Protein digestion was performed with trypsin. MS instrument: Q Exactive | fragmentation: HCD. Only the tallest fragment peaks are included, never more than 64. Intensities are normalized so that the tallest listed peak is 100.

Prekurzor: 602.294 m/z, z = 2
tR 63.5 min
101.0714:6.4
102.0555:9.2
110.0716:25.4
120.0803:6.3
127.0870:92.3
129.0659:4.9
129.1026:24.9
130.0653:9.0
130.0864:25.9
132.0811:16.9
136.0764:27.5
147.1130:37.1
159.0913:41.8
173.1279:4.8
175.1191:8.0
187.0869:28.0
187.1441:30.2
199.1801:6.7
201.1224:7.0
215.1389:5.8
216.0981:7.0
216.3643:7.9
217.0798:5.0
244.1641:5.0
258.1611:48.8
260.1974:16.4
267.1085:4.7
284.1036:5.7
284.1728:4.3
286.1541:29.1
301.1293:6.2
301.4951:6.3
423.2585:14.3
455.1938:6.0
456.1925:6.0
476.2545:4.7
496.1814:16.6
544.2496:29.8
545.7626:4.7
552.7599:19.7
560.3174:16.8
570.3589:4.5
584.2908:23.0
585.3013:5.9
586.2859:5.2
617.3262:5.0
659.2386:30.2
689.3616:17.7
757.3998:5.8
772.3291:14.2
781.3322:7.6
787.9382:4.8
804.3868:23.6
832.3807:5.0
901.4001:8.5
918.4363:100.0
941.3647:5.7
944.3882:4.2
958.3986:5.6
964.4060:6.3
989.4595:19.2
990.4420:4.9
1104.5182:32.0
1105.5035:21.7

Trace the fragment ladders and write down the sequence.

The precursor at m/z 602.294, charge 2+, has a neutral mass of 1202.573 Da.

We read the y series from the C-terminus, starting from water plus a proton (19.018):
y1 147.1130: +128.0952 = K
y2 260.1974: +113.0844 = L/I
y3 423.2585: +163.0611 = Y
y4 560.3174: +137.0589 = H
y5 689.3616: +129.0442 = E
y6 804.3868: +115.0252 = D
y7 918.4363: +114.0495 = N
y8 1104.5182: +186.0819 = W
MH+ - last y ion: 99.06 = V

b ladder, starting at 1.007 for a proton, read from the N-terminus:
b2 286.1541: +285.1468 = tentatively E + R, or V + W, order unknown
b 781.3322: +495.1781 = a gap, left open
b 944.3882: +163.0560 = Y
Last b ion to whole peptide (MH+, less water): 241.18 = tentatively K + L/I, order unknown

The peptide in the match is VWNDEHYIK, at 1202.572 Da by calculation. Caveat: nothing in these steps tells L from I.

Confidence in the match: 99%
Fragment assignments: 102.0555 is Imm-E, 110.0716 is Imm-H, 129.1026 is y1-H2O+, 130.0864 is y1-NH3+, 136.0764 is Imm-Y, 147.1130 is y1+, 159.0913 is Imm-W, 258.1611 is a2+, 260.1974 is y2+, 267.1085 is int(EH), 286.1541 is b2+, 301.1293 is int(WN), 423.2585 is y3+, 496.1814 is int(NDEH), 544.2496 is y8-NH3++, 552.7599 is y8++, 560.3174 is y4+, 689.3616 is y5+, 781.3322 is b6+, 804.3868 is y6+, 901.4001 is y7-NH3+, 918.4363 is y7+, 944.3882 is b7+, 1104.5182 is y8+